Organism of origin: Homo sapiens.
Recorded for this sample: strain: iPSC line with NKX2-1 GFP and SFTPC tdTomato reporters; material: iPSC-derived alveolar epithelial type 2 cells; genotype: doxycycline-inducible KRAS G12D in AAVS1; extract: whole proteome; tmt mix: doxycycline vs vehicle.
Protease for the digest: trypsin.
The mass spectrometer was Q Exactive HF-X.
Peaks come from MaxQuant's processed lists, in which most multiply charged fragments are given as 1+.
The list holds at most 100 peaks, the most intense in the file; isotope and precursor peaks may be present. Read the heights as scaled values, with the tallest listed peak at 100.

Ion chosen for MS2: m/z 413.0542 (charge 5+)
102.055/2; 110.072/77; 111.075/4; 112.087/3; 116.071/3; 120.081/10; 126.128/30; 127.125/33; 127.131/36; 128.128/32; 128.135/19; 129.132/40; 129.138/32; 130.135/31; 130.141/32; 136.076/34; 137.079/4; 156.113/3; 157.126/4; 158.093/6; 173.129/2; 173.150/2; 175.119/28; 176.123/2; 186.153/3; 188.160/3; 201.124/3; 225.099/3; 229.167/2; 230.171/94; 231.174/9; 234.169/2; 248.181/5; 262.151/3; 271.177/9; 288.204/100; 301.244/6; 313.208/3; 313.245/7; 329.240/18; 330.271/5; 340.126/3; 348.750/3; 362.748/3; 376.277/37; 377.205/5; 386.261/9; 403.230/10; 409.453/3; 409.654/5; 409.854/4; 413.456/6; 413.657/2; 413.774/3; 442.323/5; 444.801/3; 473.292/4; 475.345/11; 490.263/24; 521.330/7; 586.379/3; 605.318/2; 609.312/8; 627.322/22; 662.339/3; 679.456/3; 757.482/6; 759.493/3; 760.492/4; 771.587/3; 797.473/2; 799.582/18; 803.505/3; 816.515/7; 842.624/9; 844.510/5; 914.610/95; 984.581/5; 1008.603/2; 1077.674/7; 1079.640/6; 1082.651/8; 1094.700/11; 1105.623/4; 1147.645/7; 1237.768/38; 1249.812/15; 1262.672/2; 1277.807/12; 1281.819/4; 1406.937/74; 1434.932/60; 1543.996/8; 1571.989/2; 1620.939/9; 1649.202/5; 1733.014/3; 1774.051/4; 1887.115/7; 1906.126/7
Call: [TMT6plex]-VLK[TMT6plex]DYK[TMT6plex]HSDLR
Assignment confidence: confident, 99%
Other candidates: none
Elemental formula: C85[13C]12H160N21[15N]3O24 | Mass error: -0.2 ppm | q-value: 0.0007 | Source protein: Adenylyl cyclase-associated protein 2 (CAP2, P40123) | Protein positions: 170-180 | Taxon: Homo sapiens | Neutral mass: 2060.235 Da | Order not fixed by the main ion series: none
Peak identities: 110.072 (H immonium), 111.075 (H immonium isotope), 112.087 (R-NH3 immonium), 126.128 (reporter), 127.125 (reporter), 127.131 (reporter), 128.128 (reporter), 128.135 (reporter), 129.132 (reporter), 129.138 (reporter), 130.135 (reporter), 130.141 (reporter), 136.076 (Y immonium), 137.079 (Y immonium isotope), 158.093 (y_1-NH3), 175.119 (y_1), 176.123 (y_1 isotope), 225.099 (int. HS), 230.171 (intact tag), 231.174 (intact tag isotope), 271.177 (y_2-NH3), 288.204 (y_2), 301.244 (a_1), 329.240 (b_1), 340.126 (int. HSD), 403.230 (y_3), 409.453 (precursor-H2O^5), 409.654 (precursor-NH3^5), 409.854 (precursor-NH3^5 isotope), 442.323 (b_2), 473.292 (int. K[TMT6plex]D), 490.263 (y_4), 521.330 (int. YK[TMT6plex]), 586.379 (int. LK[TMT6plex]D), 609.312 (y_5-H2O), 627.322 (y_5), 771.587 (a_3), 799.582 (b_3), 914.610 (b_4), 984.581 (y_6), 1077.674 (b_5), 1147.645 (y_7), 1262.672 (y_8), 1406.937 (a_6), 1434.932 (b_6), 1543.996 (a_7), 1571.989 (b_7), 1733.014 (y_10), 1774.051 (b_9)